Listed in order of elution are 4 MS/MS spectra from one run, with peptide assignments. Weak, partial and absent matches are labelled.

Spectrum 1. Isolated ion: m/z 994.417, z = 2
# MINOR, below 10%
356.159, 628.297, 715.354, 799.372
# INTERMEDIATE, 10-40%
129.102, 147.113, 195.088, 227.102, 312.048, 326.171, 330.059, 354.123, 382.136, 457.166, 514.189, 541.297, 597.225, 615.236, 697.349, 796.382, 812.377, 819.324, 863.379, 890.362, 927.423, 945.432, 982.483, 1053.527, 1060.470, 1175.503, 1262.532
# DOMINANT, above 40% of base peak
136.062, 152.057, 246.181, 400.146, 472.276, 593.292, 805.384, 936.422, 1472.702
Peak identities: y1-H2O (129.102) | y1 (147.113) | internal HG (195.088) | internal PE (227.102) | y2 (246.181) | internal PEV (326.171) | b3-H2O (382.136) | b3 (400.146) | b4 (457.166) | y4 (472.276) | b5 (514.189) | y5-H3PO4 (541.297) | b6-H2O (597.225) | b6 (615.236) | y7-H3PO4 (715.354) | b8 (819.324) | y17^2 (863.379) | b9 (890.362) | precursor-H3PO4^2 (945.432) | b11 (1060.470) | b12 (1175.503) | b13 (1262.532)
Leading candidate: MMHGGTGFAGIDSSS[Phospho]PEVK [0.90]
Elemental formula: C80H127N22O31PS2; Calculated monoisotopic mass: 1986.8217 Da; Bonds covered: 13 of 18; Protein's organism: Homo sapiens

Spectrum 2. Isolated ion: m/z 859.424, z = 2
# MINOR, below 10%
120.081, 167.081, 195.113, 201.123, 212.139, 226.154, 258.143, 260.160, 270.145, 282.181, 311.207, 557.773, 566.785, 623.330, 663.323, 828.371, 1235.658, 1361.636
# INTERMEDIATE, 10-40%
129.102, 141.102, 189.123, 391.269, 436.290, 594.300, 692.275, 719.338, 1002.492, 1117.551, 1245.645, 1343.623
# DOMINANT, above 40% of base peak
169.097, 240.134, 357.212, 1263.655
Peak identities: y2 (189.123) | b2 (226.154) | internal PAA (240.134) | y3 (260.160) | internal LPA (282.181) | y4 (357.212) | b4 (436.290) | b13-H3PO4 (1263.655) | b13-H2O (1343.623) | b13 (1361.636)
Leading candidate: KPPLPSSASES[Phospho]SLPAAV [0.25]; alternatively KPPLPSSAS[Phospho]ESSLPAAV [0.20]; alternatively KPPLPSS[Phospho]ASESSLPAAV [0.20]; alternatively KPPLPS[Phospho]SASESSLPAAV [0.20]; alternatively another sequence or form [0.15]
Same sequence; the site is what is uncertain.
Protein's organism: Homo sapiens

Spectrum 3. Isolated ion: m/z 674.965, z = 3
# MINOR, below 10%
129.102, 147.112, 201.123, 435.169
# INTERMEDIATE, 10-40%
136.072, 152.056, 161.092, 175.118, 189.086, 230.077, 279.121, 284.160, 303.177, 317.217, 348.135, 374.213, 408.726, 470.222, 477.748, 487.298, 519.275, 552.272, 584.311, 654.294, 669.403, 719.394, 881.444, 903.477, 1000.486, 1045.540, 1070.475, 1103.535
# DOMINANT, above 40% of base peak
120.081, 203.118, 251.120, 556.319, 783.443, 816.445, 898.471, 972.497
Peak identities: Imm-F (120.081) | a2 (161.092) | y1 (175.118) | b2 (189.086) | internal SI (201.123) | internal DN (230.077) | b3-H2O (284.160) | y2 (303.177) | y3 (374.213) | b5-H2O (470.222) | y4 (487.298) | y5-H3PO4 (556.319) | y5 (654.294) | y6-H3PO4 (669.403) | y7-H3PO4 (783.443) | y8-H3PO4 (898.471) | y9-H3PO4 (1045.540)
Leading candidate: TSIDAYDNFDNIS[Phospho]LAQR [0.99]
Elemental formula: C83H128N23O34P; Calculated monoisotopic mass: 2021.8732 Da; Bonds covered: 6 of 16; Protein's organism: Homo sapiens

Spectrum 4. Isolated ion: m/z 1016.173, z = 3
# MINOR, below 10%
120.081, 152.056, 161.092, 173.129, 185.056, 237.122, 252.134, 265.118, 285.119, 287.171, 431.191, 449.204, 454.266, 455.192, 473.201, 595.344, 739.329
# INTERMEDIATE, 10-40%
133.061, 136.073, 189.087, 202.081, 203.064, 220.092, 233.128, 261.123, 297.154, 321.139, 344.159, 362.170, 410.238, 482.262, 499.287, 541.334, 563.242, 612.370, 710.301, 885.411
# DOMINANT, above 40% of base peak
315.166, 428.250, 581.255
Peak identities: y1 (133.061) | internal ST-CO (161.092) | b2-NH3 (185.056) | internal ST (189.087) | b2 (202.081) | y2-NH3 (203.064) | y2 (220.092) | internal PY-CO (233.128) | internal YT-CO (237.122) | internal PY (261.123) | internal YT (265.118) | a3 (287.171) | b3-H2O (297.154) | b3 (315.166) | y3 (321.139) | internal PYT-H2O (344.159) | internal PYT (362.170) | b4-H2O (410.238) | b4 (428.250) | internal PYTS (449.204) | b5 (541.334) | y5-H2O (563.242) | y5 (581.255) | b6-NH3 (595.344) | b6 (612.370) | y6 (710.301)
Leading candidate: NSLLIAPMPTASTAQILGNNESIEPYTSN [0.90]
Elemental formula: C131H212N34O47S; Calculated monoisotopic mass: 3045.4965 Da; Bonds covered: 10 of 28; Protein's organism: Homo sapiens

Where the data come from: The sample was obtained from Homo sapiens. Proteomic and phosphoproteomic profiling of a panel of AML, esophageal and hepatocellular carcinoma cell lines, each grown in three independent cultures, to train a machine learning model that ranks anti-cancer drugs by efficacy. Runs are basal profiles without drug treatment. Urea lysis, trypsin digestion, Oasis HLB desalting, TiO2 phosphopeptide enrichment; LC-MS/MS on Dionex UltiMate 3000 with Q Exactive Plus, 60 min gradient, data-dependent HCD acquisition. The sample: material: cancer cell line. Peptides were generated by digestion with trypsin. Data acquired on Q Exactive Plus.